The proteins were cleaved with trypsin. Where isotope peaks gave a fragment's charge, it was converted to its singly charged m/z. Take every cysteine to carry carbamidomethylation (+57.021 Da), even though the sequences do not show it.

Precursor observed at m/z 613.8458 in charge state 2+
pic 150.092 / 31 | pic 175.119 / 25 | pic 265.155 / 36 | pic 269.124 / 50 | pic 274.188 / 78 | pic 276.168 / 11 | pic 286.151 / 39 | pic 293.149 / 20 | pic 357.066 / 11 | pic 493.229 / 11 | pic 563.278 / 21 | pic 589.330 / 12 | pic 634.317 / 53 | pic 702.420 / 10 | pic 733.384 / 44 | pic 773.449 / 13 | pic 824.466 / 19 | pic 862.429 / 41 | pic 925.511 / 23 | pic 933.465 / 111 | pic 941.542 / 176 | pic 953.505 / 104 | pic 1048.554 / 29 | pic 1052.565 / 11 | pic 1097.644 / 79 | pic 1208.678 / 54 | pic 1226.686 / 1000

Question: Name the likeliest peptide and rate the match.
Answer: ERPAAISVEVR
Estimated probability: 0.99

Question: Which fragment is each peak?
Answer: 175.119 -> y(1) | 269.124 -> b(2)-NH3 | 274.188 -> y(2) | 286.151 -> b(2) | 589.330 -> y(5) | 702.420 -> y(6) | 773.449 -> y(7) | 824.466 -> b(8) | 925.511 -> a(9) | 941.542 -> y(9) | 953.505 -> b(9) | 1052.565 -> b(10) | 1097.644 -> y(10) | 1226.686 -> precursor